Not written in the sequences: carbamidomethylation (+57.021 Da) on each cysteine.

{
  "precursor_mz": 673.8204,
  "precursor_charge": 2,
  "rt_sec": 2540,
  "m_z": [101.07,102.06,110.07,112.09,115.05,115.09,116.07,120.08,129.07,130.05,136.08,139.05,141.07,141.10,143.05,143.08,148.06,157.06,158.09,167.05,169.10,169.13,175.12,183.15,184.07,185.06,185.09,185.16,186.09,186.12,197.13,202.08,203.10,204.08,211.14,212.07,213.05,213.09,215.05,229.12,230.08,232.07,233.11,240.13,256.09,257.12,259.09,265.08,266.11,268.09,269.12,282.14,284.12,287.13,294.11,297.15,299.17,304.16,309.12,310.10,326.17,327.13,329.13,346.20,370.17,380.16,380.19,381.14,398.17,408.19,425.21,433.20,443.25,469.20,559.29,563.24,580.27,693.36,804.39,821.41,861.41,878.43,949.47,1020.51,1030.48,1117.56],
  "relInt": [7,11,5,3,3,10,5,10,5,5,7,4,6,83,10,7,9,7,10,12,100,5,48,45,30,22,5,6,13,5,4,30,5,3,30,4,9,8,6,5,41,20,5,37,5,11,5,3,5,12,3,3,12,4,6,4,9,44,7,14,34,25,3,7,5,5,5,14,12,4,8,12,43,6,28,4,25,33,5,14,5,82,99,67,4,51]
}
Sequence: NDPAAGQLFEER [99%]
Modifications: none; Theoretical neutral mass: 1345.6262 Da; Error: +0.0 ppm; Matched intensity: 72%
Peak annotations: immonium Q at 101.07, immonium E at 102.06, immonium R-NH3 at 112.09, int AA-CO at 115.09, immonium F at 120.08, int AG at 129.07, int PA-CO at 141.10, int AA at 143.08, y1-NH3 at 158.09, int PA at 169.10, y1 at 175.12, int DP-CO at 185.09, int GQ at 186.09, a2 at 202.08, b2-H2O at 212.07, b2-NH3 at 213.05, int DP at 213.09, b2 at 230.08, int PAA at 240.13, int AGQ at 257.12, int EE at 259.09, int DPA at 284.12, y2-NH3 at 287.13, int PAAG at 297.15, int GQL at 299.17, y2 at 304.16, b3-H2O at 309.12, b3-NH3 at 310.10, b3 at 327.13, a4 at 370.17, b4-H2O at 380.16, b4-NH3 at 381.14, b4 at 398.17, int PAAGQ at 425.21, y3 at 433.20, b5 at 469.20, y10^2 at 559.29, y4-NH3 at 563.24, y4 at 580.27, y5 at 693.36, y6-NH3 at 804.39, y6 at 821.41, y7-NH3 at 861.41, y7 at 878.43, y8 at 949.47, y9 at 1020.51, y10 at 1117.56

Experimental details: In terms of species, the sample is from Synechococcus elongatus PCC 7942 = FACHB-805. Proteolysis: trypsin. Instrument | Q Exactive.